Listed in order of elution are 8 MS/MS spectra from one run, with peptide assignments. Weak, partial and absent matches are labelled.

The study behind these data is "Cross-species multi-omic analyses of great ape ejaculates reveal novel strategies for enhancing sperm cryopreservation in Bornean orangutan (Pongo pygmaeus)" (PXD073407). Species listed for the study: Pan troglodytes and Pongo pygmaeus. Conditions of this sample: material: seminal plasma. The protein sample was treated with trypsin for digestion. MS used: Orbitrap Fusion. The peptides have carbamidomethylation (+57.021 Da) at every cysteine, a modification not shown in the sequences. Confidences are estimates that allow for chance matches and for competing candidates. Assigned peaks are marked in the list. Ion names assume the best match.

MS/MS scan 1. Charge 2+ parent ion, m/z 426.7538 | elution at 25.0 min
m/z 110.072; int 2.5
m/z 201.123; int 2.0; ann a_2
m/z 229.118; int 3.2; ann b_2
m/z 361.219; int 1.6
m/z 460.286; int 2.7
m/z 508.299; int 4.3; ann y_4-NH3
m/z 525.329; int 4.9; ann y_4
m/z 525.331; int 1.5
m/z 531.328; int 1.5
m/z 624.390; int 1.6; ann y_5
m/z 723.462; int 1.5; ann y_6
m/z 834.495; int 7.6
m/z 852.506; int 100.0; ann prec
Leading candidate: EVVPRPR [high]
Chemical formula: C37H65N13O10; Mass error: -5.5 ppm; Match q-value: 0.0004; Stretches of unproven order: P4-R7

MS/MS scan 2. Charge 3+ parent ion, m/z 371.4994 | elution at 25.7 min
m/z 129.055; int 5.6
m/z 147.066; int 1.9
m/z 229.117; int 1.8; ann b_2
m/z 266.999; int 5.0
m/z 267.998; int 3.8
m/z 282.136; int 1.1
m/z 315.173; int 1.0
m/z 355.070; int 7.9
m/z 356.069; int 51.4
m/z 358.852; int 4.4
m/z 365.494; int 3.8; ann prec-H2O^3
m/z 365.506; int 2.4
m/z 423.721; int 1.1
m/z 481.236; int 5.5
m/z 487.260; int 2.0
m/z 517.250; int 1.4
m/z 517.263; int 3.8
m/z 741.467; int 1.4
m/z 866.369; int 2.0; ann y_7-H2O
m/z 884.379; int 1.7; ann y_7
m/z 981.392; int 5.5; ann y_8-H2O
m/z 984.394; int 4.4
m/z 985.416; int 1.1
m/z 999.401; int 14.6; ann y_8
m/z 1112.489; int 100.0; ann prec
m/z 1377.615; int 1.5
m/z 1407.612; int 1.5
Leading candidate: LDELRDEGK with a calcium ion in place of two protons (+37.947 Da); the site is not settled [low]

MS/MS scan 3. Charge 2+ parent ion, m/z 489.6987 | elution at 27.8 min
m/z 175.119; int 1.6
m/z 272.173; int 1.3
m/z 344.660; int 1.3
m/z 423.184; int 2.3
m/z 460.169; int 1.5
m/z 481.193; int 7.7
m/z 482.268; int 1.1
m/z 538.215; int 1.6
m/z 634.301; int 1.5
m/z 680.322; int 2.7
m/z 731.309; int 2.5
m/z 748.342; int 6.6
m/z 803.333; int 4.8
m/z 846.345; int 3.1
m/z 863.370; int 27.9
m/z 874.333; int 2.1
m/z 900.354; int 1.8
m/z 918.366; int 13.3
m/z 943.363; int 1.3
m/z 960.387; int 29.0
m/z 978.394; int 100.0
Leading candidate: no peptide assigned

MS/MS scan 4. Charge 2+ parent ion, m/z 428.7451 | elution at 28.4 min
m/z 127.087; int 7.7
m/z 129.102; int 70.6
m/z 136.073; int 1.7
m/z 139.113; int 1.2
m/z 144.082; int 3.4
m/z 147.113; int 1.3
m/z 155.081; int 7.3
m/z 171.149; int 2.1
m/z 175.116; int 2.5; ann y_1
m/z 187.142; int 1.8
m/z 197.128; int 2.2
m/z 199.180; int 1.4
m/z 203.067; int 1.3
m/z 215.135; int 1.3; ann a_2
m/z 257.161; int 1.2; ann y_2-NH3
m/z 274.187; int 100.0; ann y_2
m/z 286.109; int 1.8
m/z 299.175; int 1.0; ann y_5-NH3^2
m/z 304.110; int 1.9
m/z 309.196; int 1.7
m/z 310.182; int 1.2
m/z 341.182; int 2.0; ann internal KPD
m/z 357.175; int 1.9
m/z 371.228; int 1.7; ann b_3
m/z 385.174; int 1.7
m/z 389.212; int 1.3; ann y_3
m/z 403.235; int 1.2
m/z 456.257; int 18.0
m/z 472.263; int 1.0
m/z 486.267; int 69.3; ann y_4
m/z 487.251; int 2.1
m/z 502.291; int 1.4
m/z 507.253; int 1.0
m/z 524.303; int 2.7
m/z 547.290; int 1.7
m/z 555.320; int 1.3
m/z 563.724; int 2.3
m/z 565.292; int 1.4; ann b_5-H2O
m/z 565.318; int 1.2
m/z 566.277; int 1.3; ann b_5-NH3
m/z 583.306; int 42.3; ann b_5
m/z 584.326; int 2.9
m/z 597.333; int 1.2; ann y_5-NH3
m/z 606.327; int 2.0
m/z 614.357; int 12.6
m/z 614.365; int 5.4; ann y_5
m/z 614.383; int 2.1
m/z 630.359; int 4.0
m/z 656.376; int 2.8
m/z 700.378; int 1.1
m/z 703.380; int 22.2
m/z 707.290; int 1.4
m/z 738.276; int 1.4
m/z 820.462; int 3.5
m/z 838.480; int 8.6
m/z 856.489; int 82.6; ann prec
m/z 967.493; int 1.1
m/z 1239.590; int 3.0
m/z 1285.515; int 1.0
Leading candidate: [Formyl]-TIKPDVR [moderate]; T[Formyl]IKPDVR [very low]
The site of the modification is ambiguous.

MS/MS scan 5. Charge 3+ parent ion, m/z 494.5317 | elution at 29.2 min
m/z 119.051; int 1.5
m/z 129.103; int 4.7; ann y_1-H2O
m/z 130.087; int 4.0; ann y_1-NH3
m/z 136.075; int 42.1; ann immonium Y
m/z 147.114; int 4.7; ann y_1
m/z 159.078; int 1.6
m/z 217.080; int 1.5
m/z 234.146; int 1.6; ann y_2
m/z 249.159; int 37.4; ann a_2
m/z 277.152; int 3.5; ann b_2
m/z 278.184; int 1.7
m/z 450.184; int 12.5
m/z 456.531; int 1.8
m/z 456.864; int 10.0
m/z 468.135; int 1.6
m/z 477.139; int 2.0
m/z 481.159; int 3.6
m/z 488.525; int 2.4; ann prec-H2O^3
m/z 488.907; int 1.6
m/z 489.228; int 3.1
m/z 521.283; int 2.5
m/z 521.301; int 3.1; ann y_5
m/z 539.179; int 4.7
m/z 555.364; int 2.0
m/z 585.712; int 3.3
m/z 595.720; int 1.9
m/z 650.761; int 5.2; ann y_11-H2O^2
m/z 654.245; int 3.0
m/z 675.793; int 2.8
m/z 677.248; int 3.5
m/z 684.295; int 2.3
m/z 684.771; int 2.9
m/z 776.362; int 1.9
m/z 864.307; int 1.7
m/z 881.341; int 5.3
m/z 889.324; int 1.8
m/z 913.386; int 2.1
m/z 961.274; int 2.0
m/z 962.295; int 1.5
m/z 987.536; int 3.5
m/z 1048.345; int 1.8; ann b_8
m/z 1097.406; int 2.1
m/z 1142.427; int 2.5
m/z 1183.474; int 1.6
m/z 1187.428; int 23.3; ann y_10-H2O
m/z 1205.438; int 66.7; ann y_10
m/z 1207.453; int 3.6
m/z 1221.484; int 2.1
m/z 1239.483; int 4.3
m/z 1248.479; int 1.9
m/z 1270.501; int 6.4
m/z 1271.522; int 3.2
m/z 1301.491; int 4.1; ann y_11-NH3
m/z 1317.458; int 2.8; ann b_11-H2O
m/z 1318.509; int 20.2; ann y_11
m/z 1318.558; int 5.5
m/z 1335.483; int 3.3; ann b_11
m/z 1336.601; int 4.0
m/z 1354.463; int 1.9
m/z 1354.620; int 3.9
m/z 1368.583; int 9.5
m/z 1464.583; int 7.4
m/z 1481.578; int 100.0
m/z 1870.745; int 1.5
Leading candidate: YICENQDSISSK + a calcium ion in place of two protons (+37.947 Da) (site open) [high]

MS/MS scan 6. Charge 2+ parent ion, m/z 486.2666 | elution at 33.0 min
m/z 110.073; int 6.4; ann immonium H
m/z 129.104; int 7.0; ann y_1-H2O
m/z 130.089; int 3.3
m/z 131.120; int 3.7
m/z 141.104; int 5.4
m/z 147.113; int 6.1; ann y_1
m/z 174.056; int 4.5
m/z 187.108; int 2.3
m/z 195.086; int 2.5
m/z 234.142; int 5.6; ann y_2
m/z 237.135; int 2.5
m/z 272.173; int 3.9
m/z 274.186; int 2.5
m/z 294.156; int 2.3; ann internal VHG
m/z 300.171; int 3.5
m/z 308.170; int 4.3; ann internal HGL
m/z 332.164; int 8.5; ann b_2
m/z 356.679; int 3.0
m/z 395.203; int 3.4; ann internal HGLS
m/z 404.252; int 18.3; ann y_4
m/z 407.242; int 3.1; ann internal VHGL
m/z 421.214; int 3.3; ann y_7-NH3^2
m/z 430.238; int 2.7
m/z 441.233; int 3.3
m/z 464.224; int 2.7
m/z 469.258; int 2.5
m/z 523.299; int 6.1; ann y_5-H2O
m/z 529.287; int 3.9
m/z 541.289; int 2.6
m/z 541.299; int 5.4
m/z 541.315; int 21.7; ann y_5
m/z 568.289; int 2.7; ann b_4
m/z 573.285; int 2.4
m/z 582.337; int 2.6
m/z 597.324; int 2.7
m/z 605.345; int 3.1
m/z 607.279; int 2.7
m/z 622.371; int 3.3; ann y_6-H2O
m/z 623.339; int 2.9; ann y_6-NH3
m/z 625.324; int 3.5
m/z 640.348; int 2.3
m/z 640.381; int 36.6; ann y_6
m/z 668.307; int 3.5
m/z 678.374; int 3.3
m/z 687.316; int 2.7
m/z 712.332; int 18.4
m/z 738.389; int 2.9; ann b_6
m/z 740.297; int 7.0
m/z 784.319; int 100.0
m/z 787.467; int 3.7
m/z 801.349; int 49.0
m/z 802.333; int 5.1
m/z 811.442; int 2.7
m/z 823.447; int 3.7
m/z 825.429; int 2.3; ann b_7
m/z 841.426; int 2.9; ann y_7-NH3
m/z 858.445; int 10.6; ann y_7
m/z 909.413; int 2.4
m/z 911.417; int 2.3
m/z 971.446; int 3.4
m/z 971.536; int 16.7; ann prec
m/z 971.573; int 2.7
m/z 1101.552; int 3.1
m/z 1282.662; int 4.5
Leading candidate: LW[Dioxidation]VHGLSK [high]
Chemical formula: C45H70N12O12; Mass error: -5.1 ppm; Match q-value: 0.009; Stretches of unproven order: G5-L6

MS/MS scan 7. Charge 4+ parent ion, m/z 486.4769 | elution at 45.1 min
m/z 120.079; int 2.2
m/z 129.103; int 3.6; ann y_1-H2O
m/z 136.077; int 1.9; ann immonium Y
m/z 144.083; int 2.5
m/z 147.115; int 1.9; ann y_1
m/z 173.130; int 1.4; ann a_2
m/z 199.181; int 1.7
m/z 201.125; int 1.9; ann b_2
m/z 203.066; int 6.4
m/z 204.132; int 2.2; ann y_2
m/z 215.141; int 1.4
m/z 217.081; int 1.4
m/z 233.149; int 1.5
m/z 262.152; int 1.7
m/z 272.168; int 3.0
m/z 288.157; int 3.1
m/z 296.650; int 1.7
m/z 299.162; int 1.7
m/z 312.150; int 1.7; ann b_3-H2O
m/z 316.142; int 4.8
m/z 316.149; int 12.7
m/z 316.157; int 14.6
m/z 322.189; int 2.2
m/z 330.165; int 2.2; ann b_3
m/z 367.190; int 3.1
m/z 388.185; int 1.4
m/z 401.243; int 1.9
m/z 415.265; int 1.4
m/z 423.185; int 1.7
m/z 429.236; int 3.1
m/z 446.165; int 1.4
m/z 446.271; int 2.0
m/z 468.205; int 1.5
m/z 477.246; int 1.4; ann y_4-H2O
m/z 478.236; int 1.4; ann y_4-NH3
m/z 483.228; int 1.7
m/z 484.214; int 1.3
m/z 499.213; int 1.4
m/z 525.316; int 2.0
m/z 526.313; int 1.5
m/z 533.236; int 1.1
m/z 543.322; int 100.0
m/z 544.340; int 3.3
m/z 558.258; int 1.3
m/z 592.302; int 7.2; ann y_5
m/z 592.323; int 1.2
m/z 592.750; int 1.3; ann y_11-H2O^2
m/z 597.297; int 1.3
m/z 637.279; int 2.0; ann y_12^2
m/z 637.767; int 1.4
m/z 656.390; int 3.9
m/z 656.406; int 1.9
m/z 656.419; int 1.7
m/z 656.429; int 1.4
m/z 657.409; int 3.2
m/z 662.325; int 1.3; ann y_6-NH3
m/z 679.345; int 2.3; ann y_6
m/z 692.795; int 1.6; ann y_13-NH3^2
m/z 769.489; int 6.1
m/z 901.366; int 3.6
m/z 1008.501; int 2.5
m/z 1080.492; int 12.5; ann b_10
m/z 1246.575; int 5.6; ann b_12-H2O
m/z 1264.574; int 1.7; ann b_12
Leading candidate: LSELVQAVSDPSSPQYGK and a calcium ion in place of two protons (+37.947 Da), position not fixed by the fragments [low]

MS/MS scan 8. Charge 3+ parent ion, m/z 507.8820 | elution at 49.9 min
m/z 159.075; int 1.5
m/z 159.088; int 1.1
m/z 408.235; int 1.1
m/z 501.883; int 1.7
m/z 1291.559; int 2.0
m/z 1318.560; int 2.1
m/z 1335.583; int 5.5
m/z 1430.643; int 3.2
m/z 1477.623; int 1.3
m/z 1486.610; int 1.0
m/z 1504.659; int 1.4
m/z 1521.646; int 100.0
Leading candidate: no confident match